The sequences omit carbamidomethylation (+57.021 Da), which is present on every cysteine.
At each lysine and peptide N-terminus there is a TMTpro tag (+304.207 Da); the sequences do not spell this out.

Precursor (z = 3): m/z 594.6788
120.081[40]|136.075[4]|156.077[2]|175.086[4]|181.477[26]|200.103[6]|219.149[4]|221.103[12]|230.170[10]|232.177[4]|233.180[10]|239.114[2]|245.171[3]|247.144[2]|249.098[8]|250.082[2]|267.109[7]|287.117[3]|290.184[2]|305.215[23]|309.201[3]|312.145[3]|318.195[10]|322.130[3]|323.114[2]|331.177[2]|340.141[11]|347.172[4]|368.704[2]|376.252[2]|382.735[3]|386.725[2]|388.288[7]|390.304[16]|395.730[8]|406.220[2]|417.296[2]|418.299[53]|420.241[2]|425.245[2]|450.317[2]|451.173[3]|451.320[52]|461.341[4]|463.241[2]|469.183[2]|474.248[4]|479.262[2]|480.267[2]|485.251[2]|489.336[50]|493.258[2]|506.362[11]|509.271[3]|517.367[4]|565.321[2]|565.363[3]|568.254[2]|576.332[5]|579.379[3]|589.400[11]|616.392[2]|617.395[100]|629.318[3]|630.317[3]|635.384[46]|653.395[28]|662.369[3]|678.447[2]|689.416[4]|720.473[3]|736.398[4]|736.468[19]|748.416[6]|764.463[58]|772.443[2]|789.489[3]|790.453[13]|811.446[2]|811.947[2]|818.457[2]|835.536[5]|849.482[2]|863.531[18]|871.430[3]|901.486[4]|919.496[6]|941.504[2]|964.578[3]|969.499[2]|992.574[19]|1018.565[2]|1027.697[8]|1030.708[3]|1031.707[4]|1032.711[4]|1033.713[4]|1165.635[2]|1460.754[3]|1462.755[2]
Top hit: LAQFVEHW[Oxidation]K, probable, 90%
PTMs: oxidation on W8 | Calculated monoisotopic mass: 1781.0121 Da | Precursor mass error: +1.4 ppm | Share of listed intensity explained: 72% | Cleavages seen: 8 of 8 | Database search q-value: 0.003 | Order taken from the database: none
What each peak is: immonium F at 120.08, int AQ at 200.10, int FV-CO at 219.15, int EH-CO at 239.11, int FV at 247.14, int EH-H2O at 249.10, int EH at 267.11, cleaved tag at 305.22, int HW[Oxidation]-CO at 312.15, int HW[Oxidation] at 340.14, int AQF at 347.17, a1 at 390.30, y3^2+ at 395.73, b1 at 418.30, int EHW[Oxidation]-H2O at 451.17, y1 at 451.32, a2 at 461.34, int EHW[Oxidation] at 469.18, b2 at 489.34, b7^2+ at 565.32, int VEHW[Oxidation] at 568.25, a3 at 589.40, b3 at 617.40, y2-H2O at 635.38, y2 at 653.40, a4 at 736.47, b4 at 764.46, y3-H2O at 772.44, y3 at 790.45, a5 at 835.54, b5 at 863.53, y4-H2O at 901.49, y4 at 919.50, a6 at 964.58, b6 at 992.57, y5 at 1018.57, y6 at 1165.64

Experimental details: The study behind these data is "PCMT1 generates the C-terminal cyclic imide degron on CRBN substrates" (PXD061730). The study's record names Homo sapiens and Mus musculus. The sample: run type: fraction series; material: hippocampus; tmt channels: wild type and Crbn knockout mice (4 each); fraction: 7. Protease for the digest: trypsin. The fragmentation method was HCD, and the measurements were made on Orbitrap Eclipse.